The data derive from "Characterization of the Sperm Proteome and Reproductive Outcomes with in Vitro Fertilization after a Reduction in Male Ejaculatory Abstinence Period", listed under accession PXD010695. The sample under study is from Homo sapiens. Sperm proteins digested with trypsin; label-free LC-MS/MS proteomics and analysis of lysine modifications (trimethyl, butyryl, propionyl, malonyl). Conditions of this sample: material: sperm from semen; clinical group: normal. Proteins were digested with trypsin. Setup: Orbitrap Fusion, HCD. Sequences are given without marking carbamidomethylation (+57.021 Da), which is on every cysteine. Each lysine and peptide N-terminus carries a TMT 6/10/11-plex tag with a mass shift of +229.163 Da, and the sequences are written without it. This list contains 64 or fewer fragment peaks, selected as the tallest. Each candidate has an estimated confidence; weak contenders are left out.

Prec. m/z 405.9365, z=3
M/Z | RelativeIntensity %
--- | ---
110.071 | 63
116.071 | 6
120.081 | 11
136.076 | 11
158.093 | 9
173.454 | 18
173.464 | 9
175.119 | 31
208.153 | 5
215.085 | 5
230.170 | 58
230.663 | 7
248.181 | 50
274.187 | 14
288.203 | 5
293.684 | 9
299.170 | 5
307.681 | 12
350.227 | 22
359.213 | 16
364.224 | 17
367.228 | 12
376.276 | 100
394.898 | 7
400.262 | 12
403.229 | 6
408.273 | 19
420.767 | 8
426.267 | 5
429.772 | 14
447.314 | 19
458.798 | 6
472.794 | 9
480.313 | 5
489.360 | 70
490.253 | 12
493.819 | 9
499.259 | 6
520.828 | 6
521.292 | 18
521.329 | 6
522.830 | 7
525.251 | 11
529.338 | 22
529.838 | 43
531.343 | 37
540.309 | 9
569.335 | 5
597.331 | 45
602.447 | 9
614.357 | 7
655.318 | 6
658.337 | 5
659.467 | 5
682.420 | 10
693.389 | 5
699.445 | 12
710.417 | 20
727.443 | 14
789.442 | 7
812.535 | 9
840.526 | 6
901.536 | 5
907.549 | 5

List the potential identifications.
RGNGLIK, 98%

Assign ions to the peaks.
230.17 is cleaved tag | 299.17 is b4-NH3(2+) | 307.68 is b4(2+) | 364.22 is b5(2+) | 376.28 is y1 | 400.26 is p-NH3(3+) | 420.77 is b6(2+) | 426.27 is b2-NH3 | 489.36 is y2 | 529.34 is a3 | 540.31 is b3-NH3 | 597.33 is b4-NH3 | 602.45 is y3 | 614.36 is b4 | 659.47 is y4 | 699.45 is a5 | 710.42 is b5-NH3 | 727.44 is b5 | 812.54 is a6 | 840.53 is b6

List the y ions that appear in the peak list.
y1, y2, y3 and y4.

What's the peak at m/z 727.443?
Identity of m/z 727.443: b5 - the first 5 residues (RGNGL), charge 1+.

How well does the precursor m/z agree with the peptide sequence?
The theoretical value, m/z 405.9361, yields a relative error of +1.0 ppm.